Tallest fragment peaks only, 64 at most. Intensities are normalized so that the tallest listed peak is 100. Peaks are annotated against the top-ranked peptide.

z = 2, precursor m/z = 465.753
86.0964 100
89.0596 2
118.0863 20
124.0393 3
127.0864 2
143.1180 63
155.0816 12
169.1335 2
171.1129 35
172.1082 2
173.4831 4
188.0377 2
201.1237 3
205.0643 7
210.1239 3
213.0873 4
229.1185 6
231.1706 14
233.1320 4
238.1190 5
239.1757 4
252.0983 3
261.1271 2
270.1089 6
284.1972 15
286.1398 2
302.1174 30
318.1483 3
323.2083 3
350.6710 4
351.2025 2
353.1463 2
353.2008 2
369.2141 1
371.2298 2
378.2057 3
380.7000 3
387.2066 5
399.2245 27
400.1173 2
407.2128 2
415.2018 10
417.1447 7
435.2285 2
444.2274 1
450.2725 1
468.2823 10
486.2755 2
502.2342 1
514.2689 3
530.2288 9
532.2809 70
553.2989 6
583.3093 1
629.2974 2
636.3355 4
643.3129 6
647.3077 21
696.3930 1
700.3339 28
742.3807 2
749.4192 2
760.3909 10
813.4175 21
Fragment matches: 118.0863 y1, 231.1706 y2, 378.2057 y3, 435.2285 y4, 532.2809 y5, 647.3077 y6, 760.3909 y7, 171.1129 b2, 284.1972 b3, 399.2245 b4, 553.2989 b6, 700.3339 b7, 813.4175 b8, 468.2823 y5-64, 583.3093 y6-64, 629.2974 y6-18, 696.3930 y7-64, 742.3807 y7-18, 636.3355 b7-64, 749.4192 b8-64, 143.1180 a2, 371.2298 a4, 127.0864 PG-28 internal, 155.0816 PG internal, 201.1237 LD-28 internal, 205.0643 GM[+15.9949] internal, 213.0873 DP internal, 229.1185 LD internal, 233.1320 M[+15.9949]L-28 internal, 261.1271 M[+15.9949]L internal, 270.1089 DPG internal, 302.1174 PGM[+15.9949] internal, 318.1483 GM[+15.9949]L internal, 415.2018 PGM[+15.9949]L internal, 417.1447 DPGM[+15.9949] internal, 86.0964 imm L/I
Leading candidate: GLLDPGM[+15.9949]LV
Reliability: 0.99
Mods: oxidation on M7
Molecular formula: C41H71N9O13S
Calculated monoisotopic mass: 929.4892 Da
Backbone bonds with an ion: 7 of 8
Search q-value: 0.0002
Organism: Homo sapiens
Order not fixed by the main ion series: G1-L2

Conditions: Species of origin: Homo sapiens. Digestion protocol: none (no protease). Mass spectrometer: Orbitrap Fusion. Fragmentation method: HCD.